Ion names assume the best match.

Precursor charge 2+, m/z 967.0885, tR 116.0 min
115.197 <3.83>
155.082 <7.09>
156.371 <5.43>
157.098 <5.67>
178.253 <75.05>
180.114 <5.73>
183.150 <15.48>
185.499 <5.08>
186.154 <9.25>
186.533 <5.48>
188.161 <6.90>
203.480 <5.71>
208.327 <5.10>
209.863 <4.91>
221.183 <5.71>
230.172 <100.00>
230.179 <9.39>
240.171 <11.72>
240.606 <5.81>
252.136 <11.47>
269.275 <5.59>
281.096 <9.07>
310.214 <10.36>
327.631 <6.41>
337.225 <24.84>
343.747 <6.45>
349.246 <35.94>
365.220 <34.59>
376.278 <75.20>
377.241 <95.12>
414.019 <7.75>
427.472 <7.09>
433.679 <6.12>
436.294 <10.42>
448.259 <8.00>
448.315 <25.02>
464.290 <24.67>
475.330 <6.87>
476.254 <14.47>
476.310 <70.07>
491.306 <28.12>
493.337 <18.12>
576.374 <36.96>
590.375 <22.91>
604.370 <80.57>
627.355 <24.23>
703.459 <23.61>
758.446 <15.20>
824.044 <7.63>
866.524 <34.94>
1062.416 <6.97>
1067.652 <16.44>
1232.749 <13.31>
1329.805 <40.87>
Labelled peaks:
376.278 → y1
491.306 → y2
590.375 → y3
703.459 → y4
866.524 → y5
1232.749 → y9
1329.805 → y10
377.241 → b1
476.310 → b2
604.370 → b3
758.446 → b5
1067.652 → b8
349.246 → a1
448.315 → a2
576.374 → a3
155.082 → internal PG
252.136 → internal PGP
310.214 → internal PIV
365.220 → internal PGPI
464.290 → internal PGPIV
627.355 → internal PGPIVY
230.172 → tag ion
Peptide candidates:
- (+229.16)-FVQPGPIVYIVDK(+229.16) (prob. 99%)
Mods: a TMT 6/10/11-plex tag on the N-terminus and a TMT 6/10/11-plex tag on K13
Molecular formula: C88[13C]8H151N17[15N]2O22
Error: +6.9 ppm
Bond coverage: 10 of 12
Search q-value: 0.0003
Source protein: Carboxyl-terminal protease (Dhaf_4739, B8FYY2)
Position in protein: 256-268
Protein's organism: Desulfitobacterium hafniense
Precursor neutral mass: 1932.162 Da
Specificity: one end was not made by the enzyme
Order not shown by the fragments: P6-V8

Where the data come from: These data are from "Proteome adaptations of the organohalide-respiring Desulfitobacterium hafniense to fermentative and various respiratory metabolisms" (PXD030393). The sample material stems from Desulfitobacterium hafniense DCB-2. Sample conditions: strain: DCB-2; material: cells; extract: OFF-Gel peptide fraction; fraction: 07. Enzymatic digestion was performed using trypsin. The instrument was Orbitrap Fusion Lumos, and the fragmentation method was HCD.